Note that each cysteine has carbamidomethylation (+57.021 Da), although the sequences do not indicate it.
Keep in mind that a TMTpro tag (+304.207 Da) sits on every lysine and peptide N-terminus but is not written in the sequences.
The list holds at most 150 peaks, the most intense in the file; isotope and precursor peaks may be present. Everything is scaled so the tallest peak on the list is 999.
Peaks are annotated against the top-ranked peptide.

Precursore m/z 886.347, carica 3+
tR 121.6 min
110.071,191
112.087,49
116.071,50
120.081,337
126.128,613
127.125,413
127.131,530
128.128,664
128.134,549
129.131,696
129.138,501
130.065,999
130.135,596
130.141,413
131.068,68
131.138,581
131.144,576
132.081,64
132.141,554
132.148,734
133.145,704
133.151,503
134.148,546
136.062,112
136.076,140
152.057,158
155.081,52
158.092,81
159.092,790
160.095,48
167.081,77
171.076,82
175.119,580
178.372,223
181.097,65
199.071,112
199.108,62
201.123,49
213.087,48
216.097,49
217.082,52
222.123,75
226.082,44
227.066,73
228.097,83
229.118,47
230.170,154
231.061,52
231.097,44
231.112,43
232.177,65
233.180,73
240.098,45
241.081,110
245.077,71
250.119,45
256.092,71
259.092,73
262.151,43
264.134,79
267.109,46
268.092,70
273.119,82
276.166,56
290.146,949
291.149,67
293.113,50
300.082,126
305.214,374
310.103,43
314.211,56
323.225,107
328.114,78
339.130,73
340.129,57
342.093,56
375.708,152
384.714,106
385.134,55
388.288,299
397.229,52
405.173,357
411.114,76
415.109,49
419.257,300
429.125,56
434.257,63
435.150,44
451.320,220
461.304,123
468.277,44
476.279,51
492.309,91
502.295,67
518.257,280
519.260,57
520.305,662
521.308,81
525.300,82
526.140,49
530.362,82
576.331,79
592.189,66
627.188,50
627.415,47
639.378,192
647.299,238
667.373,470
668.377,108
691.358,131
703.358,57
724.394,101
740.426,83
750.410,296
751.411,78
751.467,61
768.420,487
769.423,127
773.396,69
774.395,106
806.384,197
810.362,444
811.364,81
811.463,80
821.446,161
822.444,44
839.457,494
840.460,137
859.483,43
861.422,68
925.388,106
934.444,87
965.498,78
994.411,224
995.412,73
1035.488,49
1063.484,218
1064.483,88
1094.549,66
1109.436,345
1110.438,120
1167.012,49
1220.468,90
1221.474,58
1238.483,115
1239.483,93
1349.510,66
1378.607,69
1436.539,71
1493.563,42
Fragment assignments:
112.087 → Imm-R-NH3
120.081 → Imm-F
126.128 → tag reporter
127.125 → tag reporter
127.131 → tag reporter
128.128 → tag reporter
128.134 → tag reporter
129.131 → tag reporter
129.138 → tag reporter
130.135 → tag reporter
130.141 → tag reporter
131.138 → tag reporter
131.144 → tag reporter
132.141 → tag reporter
132.148 → tag reporter
133.145 → tag reporter
133.151 → tag reporter
134.148 → tag reporter
136.076 → Imm-Y
158.092 → y_1-NH3
159.092 → Imm-W
160.095 → Imm-W isotope
175.119 → y_1
201.123 → internal ID-CO
217.082 → internal ED-CO
227.066 → internal ED-H2O
229.118 → internal ID
231.061 → internal DD
231.097 → internal EE-CO
241.081 → internal EE-H2O
245.077 → internal ED
259.092 → internal EE
273.119 → y_2-NH3
290.146 → y_2
291.149 → y_2 isotope
293.113 → internal YE
305.214 → whole tag
405.173 → y_3
419.257 → b_1
492.309 → a_2
502.295 → b_2-H2O
518.257 → y_4
519.260 → y_4 isotope
520.305 → b_2
521.308 → b_2 isotope
639.378 → a_3
647.299 → y_5
667.373 → b_3
668.377 → b_3 isotope
740.426 → a_4
750.410 → b_4-H2O
751.411 → b_4-H2O isotope
768.420 → b_4
769.423 → b_4 isotope
810.362 → y_6
811.364 → y_6 isotope
811.463 → a_5
821.446 → b_5-H2O
822.444 → b_5-H2O isotope
839.457 → b_5
840.460 → b_5 isotope
925.388 → y_7
994.411 → y_8-H3PO4
995.412 → y_8-H3PO4 isotope
1094.549 → b_7-H3PO4
1109.436 → y_9-H3PO4
1110.438 → y_9-H3PO4 isotope
1238.483 → y_10-H3PO4
1239.483 → y_10-H3PO4 isotope
Best candidate: NTFTAWS(ph)EEDS(ph)DYEIDDR
P(correct): 0.99
Other candidates: n/a
PTMs: phosphorylation on S7 and phosphorylation on S11
Calculated monoisotopic mass: 2656.0216 Da
Intensity explained: 72%
Cleavages seen: 12 of 17
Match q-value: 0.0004
Neutral mass: 2656.019 Da

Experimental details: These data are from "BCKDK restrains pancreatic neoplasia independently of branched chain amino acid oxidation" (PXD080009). In terms of species, the sample is from Mus musculus. Cleaved with trypsin. MS2 spectra: HCD, acquired on Orbitrap Fusion Lumos.